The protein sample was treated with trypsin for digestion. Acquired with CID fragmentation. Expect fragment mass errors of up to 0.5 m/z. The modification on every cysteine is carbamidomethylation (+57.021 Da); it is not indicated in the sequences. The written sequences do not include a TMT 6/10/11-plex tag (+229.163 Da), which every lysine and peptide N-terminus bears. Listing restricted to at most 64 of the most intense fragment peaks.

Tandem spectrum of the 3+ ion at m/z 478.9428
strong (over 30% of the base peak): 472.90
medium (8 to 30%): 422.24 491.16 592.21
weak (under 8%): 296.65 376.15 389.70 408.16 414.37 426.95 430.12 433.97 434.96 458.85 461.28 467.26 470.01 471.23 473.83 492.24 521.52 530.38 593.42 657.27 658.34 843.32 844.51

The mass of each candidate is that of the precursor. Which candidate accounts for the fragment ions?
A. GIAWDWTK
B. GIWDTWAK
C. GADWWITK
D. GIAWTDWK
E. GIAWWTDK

E
Count the b and y ions that match: 4 for A, 1 for B, 2 for C, 4 for D and 8 for E.

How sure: very strong
Ions assigned: 376.15 [y1] | 491.16 [y2] | 592.21 [y3] | 296.65 [y3++] | 389.70 [y4++] | 657.27 [b4] | 843.32 [b5] | 422.24 [b5++] | 530.38 [b7++] | 492.24 [y2 13C] | 658.34 [b4 13C] | 844.51 [b5 13C]